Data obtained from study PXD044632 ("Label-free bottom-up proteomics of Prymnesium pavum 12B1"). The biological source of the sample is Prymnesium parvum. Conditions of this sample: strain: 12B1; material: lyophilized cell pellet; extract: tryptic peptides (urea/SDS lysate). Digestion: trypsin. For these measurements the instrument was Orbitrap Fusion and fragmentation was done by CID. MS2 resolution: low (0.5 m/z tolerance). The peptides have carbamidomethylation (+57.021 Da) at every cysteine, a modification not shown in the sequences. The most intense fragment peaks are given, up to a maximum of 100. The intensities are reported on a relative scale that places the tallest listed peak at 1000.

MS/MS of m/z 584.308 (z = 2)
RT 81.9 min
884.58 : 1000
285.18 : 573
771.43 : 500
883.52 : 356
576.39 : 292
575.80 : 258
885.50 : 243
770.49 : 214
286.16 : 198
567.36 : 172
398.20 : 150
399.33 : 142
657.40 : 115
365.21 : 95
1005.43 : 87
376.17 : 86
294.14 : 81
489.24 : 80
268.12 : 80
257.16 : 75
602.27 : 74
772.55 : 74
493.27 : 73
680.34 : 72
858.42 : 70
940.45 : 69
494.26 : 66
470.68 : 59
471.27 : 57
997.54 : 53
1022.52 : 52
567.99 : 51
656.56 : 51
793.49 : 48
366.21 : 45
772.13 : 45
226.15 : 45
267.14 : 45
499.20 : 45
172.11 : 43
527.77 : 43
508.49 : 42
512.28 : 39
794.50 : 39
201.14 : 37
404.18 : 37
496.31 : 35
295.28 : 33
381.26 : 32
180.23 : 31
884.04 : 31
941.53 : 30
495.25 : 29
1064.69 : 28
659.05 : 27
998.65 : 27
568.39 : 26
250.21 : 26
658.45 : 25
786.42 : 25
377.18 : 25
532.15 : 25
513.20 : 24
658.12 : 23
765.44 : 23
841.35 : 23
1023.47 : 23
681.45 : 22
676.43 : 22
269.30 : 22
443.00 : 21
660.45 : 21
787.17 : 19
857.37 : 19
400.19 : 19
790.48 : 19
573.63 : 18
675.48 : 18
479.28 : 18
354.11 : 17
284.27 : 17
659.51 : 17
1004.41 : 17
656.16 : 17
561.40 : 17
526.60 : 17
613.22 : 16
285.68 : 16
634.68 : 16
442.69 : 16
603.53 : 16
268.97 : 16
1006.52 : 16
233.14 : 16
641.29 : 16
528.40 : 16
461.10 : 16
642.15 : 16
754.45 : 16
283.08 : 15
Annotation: 294.14: y2 +FK; 365.21: y3 +A; 493.27: y4 +Q; 770.49: y6 +NY; 883.52: y7 +L; 172.11: b2 +NG; 285.18: b3 +L; 398.20: b4 +L; 512.28: b5 +N; 267.14: b3-H2O; 268.12: b3-NH3; 381.26: b4-NH3; 657.40: b6-H2O; 786.42: b7-NH3; 257.16: a3
Candidates: {"NGLLNYQAFK": "confident"}
Modifications: none | Matched intensity: 27% | Cleavages seen: 7 of 9 | Source protein: Non-specific serine/threonine protein kinase (AB1Y20_001967, A0AB34J833) | Taxon: Prymnesium parvum | Residues the ladder does not order: N1-G2, F9-K10